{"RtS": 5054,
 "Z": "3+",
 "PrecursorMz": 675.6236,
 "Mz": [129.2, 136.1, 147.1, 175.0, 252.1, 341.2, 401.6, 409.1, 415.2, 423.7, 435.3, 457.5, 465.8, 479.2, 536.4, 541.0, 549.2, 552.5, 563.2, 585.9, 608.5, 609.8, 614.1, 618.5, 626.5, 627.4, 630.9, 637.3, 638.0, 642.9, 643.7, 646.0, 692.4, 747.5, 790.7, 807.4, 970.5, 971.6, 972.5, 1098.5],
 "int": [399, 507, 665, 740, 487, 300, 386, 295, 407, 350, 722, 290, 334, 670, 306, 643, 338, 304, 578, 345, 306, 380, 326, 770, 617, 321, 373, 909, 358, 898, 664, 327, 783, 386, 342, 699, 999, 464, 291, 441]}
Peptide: S[+79.9663]DTDKYHQYDEQFIR
Estimated confidence: strong
Other candidates: SDT[+79.9663]DKYHQYDEQFIR, very weak
PTMs: phosphorylation on S1; Formula: C85H122N23O33P; Calculated monoisotopic mass: 2023.8313 Da; Mass error: +8.7 ppm; Explained intensity: 46%; Bonds covered: 7 of 14; Source protein: tRNA threonylcarbamoyladenosine dehydratase 2 (TCD2, P36101); Residues: 52-66; Taxon: Saccharomyces cerevisiae; Residues whose order the peaks leave open: S1-H7, F13-I14
Peak assignments for the leading candidate: 175.0: y1, 435.3: y3, 563.2: y4, 692.4: y5, 807.4: y6, 970.5: y7, 1098.5: y8, 609.8: b9^2+, 415.2: b7-H3PO4^2+, 479.2: b8-H3PO4^2+, 618.5: y9^2+ or b10-H3PO4^2+, 642.9: precursor-H3PO4^3+, 136.1: Imm-Y, 971.6: y7 13C

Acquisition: The material is from Saccharomyces cerevisiae. The digestion used trypsin. The instrument used was Orbitrap Fusion Lumos. Fragment tolerance: 0.5 m/z.